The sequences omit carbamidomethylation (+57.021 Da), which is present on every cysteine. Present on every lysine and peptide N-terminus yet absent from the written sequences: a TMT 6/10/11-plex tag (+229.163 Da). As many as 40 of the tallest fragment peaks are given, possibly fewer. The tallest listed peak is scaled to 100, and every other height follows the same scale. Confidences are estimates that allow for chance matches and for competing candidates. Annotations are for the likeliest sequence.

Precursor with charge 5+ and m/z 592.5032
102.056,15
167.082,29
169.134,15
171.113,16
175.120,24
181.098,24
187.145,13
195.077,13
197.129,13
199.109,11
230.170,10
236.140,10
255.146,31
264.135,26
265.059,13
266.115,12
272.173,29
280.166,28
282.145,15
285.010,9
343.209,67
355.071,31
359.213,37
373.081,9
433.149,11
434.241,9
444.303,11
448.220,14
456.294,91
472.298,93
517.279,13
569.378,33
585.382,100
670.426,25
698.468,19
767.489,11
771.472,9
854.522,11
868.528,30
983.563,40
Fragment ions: 102.056: imm E, 169.134: internal-PV-28, 171.113: internal-AV, 175.120: y1, 181.098: internal-TP-18, 197.129: internal-PV, 199.109: internal-TP, 230.170: cleaved tag, 255.146: y2-17, 265.059: internal-PS[Phospho], 272.173: y2, 343.209: y3, 359.213: b1, 433.149: internal-PS[Phospho]PA, 444.303: a2, 456.294: y4, 472.298: b2, 569.378: y5, 585.382: b3, 670.426: y6, 698.468: b4, 767.489: b5-98, 771.472: y7, 854.522: b6-98, 868.528: y8, 983.563: b7-98
Suggested sequence: ELILS[Phospho]SEPS[Phospho]PAVT[Phospho]PVTPTTLIAPR
ID confidence: 25%
Could also be: ELILSS[Phospho]EPS[Phospho]PAVT[Phospho]PVTPTTLIAPR [20%]; ELILS[Phospho]SEPSPAVT[Phospho]PVT[Phospho]PTTLIAPR [10%]; ELILS[Phospho]SEPS[Phospho]PAVTPVT[Phospho]PTTLIAPR [10%]; something else [35%]
Precursor neutral mass: 2957.480 Da

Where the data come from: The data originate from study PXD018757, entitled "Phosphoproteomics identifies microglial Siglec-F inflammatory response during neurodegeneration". Sample: Mus musculus. Sample conditions: method: TMT labelled, phosphopeptide enrichment, LC-MS/MS. Proteolysis: trypsin. Fragmentation type: HCD.